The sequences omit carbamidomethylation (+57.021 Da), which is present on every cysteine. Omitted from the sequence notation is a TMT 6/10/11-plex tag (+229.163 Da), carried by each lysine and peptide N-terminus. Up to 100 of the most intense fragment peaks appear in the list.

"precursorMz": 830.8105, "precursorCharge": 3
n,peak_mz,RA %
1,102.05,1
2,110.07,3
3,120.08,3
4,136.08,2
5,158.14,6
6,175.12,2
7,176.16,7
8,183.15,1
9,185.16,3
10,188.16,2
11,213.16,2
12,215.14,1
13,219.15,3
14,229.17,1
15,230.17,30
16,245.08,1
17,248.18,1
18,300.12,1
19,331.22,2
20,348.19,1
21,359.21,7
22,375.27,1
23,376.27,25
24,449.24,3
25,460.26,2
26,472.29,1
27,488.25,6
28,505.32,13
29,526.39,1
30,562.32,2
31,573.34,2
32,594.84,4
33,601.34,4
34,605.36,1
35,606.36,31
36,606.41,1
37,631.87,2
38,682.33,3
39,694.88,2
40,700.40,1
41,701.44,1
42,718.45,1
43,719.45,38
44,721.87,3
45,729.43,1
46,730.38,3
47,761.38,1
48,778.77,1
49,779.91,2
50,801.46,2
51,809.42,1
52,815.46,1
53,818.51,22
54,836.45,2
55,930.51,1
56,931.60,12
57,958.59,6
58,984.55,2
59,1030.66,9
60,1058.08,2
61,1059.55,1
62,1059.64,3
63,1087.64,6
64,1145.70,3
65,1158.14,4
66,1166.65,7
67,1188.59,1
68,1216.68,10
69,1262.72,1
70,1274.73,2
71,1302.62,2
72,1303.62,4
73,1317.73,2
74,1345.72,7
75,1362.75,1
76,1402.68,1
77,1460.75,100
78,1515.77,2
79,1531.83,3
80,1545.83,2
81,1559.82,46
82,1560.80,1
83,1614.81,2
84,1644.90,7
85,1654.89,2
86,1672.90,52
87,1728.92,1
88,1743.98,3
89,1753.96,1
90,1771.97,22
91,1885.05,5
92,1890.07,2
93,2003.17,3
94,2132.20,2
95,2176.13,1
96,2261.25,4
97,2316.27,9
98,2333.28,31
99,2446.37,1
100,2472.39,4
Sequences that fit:
- EEIKEEEDVLVLTEK	confident, 99%
Mods: only the fixed ones | Chemical formula: C102[13C]12H191N20[15N]3O37 | Theoretical neutral mass: 2489.4085 Da | Explained intensity: 77% | Protein match: Protein disulfide-isomerase (NEMVEDRAFT_v1g118540, A7SHH5) | Organism: Nematostella vectensis | Peptide ends: one end was not made by the enzyme | Order not shown by the fragments: none
Peak labels: 102.05: imm E; 185.16: int. VL-CO; 213.16: int. VL; 215.14: int. LT; 230.17: intact tag; 245.08: int. ED; 331.22: a1; 359.21: b1; 376.27: y1; 460.26: a2; 488.25: b2; 505.32: y2; 573.34: a3; 601.34: b3; 606.36: y3; 701.44: y4-H2O; 719.45: y4; 721.87: b8-H2O^2; 729.43: int. EIKE; 818.51: y5; 931.60: y6; 958.59: b4; 984.55: b13-H2O^2; 1030.66: y7; 1058.08: b14^2; 1059.64: a5; 1087.64: b5; 1145.70: y8; 1216.68: b6; 1274.73: y9; 1317.73: a7; 1345.72: b7; 1460.75: b8; 1531.83: a9; 1559.82: b9; 1644.90: a10; 1654.89: b10-H2O; 1672.90: b10; 1743.98: a11; 1753.96: b11-H2O; 1771.97: b11; 1885.05: b12; 1890.07: y12; 2003.17: y13; 2132.20: y14

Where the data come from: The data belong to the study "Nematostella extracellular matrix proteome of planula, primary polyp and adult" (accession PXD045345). Sample species: Nematostella vectensis. Recorded for this sample: material: decellularized mesoglea (extracellular matrix). Enzymatic digestion was performed using trypsin. MS instrument: Q Exactive.